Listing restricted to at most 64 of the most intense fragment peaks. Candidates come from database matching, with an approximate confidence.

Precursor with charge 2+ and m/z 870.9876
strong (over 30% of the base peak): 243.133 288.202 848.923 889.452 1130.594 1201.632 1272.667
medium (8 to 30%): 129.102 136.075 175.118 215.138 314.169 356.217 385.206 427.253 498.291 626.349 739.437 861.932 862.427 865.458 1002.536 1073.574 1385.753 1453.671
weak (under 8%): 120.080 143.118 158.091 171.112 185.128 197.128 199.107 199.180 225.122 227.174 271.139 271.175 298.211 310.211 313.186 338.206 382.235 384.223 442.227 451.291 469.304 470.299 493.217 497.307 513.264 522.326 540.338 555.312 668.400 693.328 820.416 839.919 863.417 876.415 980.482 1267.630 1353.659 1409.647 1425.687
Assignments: [(175.118, "y1 +R"), (493.217, "y4 +C[Carbamidomethyl]GT"), (693.328, "y6 +SL"), (889.452, "y8 +PV"), (1002.536, "y9 +I"), (1073.574, "y10 +A"), (1130.594, "y11 +G"), (1201.632, "y12 +A"), (1272.667, "y13 +A"), (1385.753, "y14 +I"), (243.133, "b2 +EL"), (356.217, "b3 +I"), (469.304, "b4 +I"), (540.338, "b5 +A"), (668.400, "b7 +AG"), (739.437, "b8 +A"), (158.091, "y1-NH3"), (225.122, "b2-H2O"), (338.206, "b3-H2O"), (451.291, "b4-H2O"), (522.326, "b5-H2O"), (215.138, "a2"), (185.128, "int(IA)"), (197.128, "int(PV)"), (199.180, "int(LI-CO)"), (227.174, "int(LI)"), (271.139, "int(AAGA)"), (298.211, "int(IIA)"), (310.211, "int(IPV)"), (313.186, "int(IAAG)")]
Possible peptides: {"ELIIAAGAIPVSLC[Carbamidomethyl]GTR": "99%"}
Modified residues: carbamidomethylation on C14 | Molecular formula: C76H133N21O23S | Monoisotopic mass: 1739.9604 Da | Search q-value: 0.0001 | Neutral mass: 1739.961 Da | Residues whose order the peaks leave open: E1-L2, P10-V11, S12-L13, C14-T16

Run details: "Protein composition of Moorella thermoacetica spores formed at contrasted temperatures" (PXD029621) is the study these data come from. Organism: Moorella thermoacetica ATCC 39073. Conditions of this sample: strain: ATCC 39073; material: spores; treatment: sporulation at 55 °C; medium: meat liver agar; extract: total spore protein extract. Proteins were subjected to digestion with trypsin. Which instrument and fragmentation? Exactive Plus and HCD.